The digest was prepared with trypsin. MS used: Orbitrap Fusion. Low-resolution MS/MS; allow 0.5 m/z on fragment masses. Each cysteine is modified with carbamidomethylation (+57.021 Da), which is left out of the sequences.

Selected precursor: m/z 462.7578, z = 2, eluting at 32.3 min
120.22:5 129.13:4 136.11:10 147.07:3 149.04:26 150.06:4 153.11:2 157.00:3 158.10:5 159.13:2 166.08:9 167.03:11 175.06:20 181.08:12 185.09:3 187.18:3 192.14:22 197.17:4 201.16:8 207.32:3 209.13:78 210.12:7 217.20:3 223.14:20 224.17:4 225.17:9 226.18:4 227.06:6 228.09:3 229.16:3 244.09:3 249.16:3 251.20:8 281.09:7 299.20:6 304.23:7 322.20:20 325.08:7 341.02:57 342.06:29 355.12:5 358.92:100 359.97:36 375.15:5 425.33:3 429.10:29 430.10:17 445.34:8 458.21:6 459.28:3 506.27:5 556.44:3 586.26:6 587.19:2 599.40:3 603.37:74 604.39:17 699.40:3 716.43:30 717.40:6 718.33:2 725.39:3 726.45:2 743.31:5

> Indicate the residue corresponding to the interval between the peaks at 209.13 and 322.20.
The gap amounts to 113.07; the matching residue is leucine or isoleucine (L/I) at residue mass 113.08.

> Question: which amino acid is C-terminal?
It is arginine (R).

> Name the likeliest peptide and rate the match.
AHLPMSLR
Match probability: 0.99

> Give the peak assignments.
175.06 y(1) +R; 375.15 y(3) +SL; 506.27 y(4) +M; 603.37 y(5) +P; 716.43 y(6) +L; 358.92 y(6)^2; 209.13 b(2) +AH; 322.20 b(3) +L; 158.10 y(1)-NH3; 699.40 y(6)-NH3; 304.23 b(3)-H2O; 181.08 a(2); 604.39 y(5) 13C; 717.40 y(6) 13C

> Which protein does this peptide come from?
4,4'-diaponeurosporenoate glycosyltransferase (MSMEG_1097, A0QRF4), residues 20 to 27.

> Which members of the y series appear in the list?
y1, y3, y4, y5 and y6.

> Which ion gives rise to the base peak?
The peak at m/z 358.92 is assigned to y(6)^2, which represents the last 6 residues (LPMSLR), charge 2+.